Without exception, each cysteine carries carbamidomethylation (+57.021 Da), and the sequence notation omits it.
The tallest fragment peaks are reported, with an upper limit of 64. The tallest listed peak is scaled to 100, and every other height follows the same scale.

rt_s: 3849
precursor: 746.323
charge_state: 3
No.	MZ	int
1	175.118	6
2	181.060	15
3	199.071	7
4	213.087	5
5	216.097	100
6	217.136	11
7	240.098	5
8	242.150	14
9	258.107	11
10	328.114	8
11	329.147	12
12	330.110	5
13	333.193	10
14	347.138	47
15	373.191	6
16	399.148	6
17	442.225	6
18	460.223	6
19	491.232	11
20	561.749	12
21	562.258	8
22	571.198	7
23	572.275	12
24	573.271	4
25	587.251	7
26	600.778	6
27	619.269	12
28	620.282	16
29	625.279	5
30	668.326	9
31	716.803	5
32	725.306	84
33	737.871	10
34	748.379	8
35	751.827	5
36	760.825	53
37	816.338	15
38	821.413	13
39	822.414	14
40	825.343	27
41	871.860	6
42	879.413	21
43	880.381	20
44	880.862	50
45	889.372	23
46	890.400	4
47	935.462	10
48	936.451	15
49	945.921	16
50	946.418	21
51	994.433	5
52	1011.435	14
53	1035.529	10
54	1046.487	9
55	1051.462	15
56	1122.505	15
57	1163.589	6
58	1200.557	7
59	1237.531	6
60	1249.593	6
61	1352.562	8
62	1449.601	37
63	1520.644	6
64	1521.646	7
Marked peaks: 175.118: y_1, 199.071: b_2-NH3, 213.087: PD internal, 216.097: b_2, 240.098: QE-H2O internal, 242.150: LQ internal, 258.107: QE internal, 328.114: PDD internal, 329.147: QEA internal, 330.110: b_3-NH3, 347.138: b_3, 373.191: QML internal, 399.148: APDD internal, 442.225: LQEA internal, 460.223: b_4, 491.232: y_4, 561.749: y_10++, 571.198: PDDAGD internal, 619.269: y_11++, 620.282: y_5, 716.803: y_13-NH3++, 725.306: y_13++, 748.379: y_6, 751.827: y_14-H2O++, 760.825: y_14++, 816.338: y_15-H2O++, 825.343: y_15++, 879.413: y_7, 880.381: y_16-H2O++, 880.862: y_16-NH3++, 889.372: y_16++, 945.921: y_17++, 946.418: y_17++ M+1, 994.433: y_8, 1011.435: y_18++, 1051.462: y_9, 1122.505: y_10, 1237.531: y_11, 1352.562: y_12, 1449.601: y_13, 1520.644: y_14, 1521.646: y_14 M+1
Best match: SQMLQEAPDDAGDMKEAMNR
Estimated confidence: 0.99
Mods: none; Calculated monoisotopic mass: 2235.9559 Da; Explained intensity: 79%; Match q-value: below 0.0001; Residues whose order the peaks leave open: S1-Q2, A17-N19

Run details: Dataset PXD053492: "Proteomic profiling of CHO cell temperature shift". The biological material was derived from Cricetulus griseus. Sample conditions: strain: CHO-K1 (monoclonal antibody producing); material: cells; medium: SFM-II; treatment: 37 °C (no shift). Digestion was done with trypsin. Acquired on Orbitrap Eclipse with HCD.